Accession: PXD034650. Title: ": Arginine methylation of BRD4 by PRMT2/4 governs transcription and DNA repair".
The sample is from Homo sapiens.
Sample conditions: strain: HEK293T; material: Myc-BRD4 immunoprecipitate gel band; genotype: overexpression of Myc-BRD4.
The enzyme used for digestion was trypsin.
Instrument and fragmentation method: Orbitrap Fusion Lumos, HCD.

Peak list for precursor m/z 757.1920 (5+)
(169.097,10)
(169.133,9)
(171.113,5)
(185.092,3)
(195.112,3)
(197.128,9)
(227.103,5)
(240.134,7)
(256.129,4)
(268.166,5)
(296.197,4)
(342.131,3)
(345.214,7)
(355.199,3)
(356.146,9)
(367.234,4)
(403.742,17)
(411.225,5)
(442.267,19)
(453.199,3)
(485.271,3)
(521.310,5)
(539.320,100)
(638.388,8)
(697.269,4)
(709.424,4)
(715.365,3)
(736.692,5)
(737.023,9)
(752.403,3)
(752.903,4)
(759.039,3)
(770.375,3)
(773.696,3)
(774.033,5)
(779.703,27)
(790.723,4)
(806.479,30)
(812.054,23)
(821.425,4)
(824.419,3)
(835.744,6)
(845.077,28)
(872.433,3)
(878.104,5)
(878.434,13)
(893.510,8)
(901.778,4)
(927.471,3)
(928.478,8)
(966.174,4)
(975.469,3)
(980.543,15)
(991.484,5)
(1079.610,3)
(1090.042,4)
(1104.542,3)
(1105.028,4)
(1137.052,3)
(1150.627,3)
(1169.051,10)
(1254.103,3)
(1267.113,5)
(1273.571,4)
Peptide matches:
1. KLQDVFEM[+15.9949]RFAKMPDEPEEPVVAVSSPAVPPPTK [75%]
2. KLQDVFEMRFAKM[+15.9949]PDEPEEPVVAVSSPAVPPPTK [20%]
Too few site-determining ions to place the modification firmly.
Protein match: Bromodomain-containing protein 4 (BRD4, O60885)
Neutral mass: 3780.924 Da
Marked peaks for the first candidate: 169.097: internal-PA, 169.133: internal-PV-CO, 171.113: internal-VA, 185.092: internal-SP, 195.112: internal-PP, 197.128: internal-PV, 227.103: internal-EP, 256.129: internal-SPA, 268.166: internal-PAV, 296.197: internal-PVV, 342.131: internal-PDE, 345.214: y(3)+, 355.199: internal-SPAV, 356.146: internal-EPE, 367.234: internal-PVVA, 403.742: y(8)++, 442.267: y(4)+, 453.199: internal-PEEP, 485.271: b(4)+, 521.310: y(5)-H2O+, 539.320: y(5)+, 638.388: y(6)+, 697.269: internal-PDEPEE, 709.424: y(7)+, 736.692: b(18)+++, 737.023: b(18)+++ isotope, 779.703: b(19)+++, 806.479: y(8)+, 812.054: b(20)+++, 845.077: b(21)+++, 878.104: b(22)+++, 878.434: b(22)+++ isotope, 893.510: y(9)+, 901.778: b(23)+++, 980.543: y(10)+, 991.484: b(16)++, 1079.610: y(11)+, 1169.051: b(19)++, 1267.113: b(21)++